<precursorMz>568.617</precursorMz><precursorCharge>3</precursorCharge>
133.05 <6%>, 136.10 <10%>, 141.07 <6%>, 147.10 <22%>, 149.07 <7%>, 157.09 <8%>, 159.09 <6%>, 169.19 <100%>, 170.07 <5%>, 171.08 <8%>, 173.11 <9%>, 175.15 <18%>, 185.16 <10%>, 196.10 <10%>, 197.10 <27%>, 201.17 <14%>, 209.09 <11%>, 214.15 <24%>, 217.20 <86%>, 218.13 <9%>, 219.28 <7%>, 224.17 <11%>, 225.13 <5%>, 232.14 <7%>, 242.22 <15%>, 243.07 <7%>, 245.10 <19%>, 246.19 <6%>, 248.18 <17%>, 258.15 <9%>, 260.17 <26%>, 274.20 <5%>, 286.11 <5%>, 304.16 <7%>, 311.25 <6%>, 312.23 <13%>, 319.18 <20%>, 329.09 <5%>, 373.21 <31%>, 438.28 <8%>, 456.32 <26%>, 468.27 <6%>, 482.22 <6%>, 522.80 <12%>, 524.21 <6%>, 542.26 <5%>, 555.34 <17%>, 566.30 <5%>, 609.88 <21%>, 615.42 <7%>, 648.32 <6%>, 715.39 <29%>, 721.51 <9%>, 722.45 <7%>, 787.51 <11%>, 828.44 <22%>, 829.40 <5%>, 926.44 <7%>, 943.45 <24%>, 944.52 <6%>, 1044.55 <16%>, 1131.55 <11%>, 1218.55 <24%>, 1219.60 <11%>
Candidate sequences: {"LMQLSSTDLC(cam)VHATK": 0.99}
Chemical formula: C71H122N20O24S2 | Theoretical neutral mass: 1702.8382 Da | Backbone bonds with an ion: 13 of 14 | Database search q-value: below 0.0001 | Observed mass: 1702.829 Da | Order not fixed by the main ion series: L1-M2
Fragment annotation:
147.10	y1
217.20	a2
245.10	b2
248.18	y2
319.18	y3
373.21	b3
438.28	y4-H2O
456.32	y4
468.27	b4-H2O
522.80	y9++
555.34	y5
609.88	y11++
715.39	y6
721.51	y13-H2O++
828.44	y7
829.40	y7 13C
926.44	y8-NH3
943.45	y8
944.52	y8 13C
1044.55	y9
1131.55	y10
1218.55	y11
1219.60	y11 13C

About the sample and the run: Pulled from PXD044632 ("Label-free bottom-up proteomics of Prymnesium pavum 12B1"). Derived from Prymnesium parvum. Sample details: strain: 12B1; material: lyophilized cell pellet; extract: tryptic peptides (urea/SDS lysate). Digestion of the proteins employed trypsin. Fragmentation by HCD; spectra measured on Orbitrap Fusion. Fragments were measured at unit resolution, so match them within 0.5 m/z.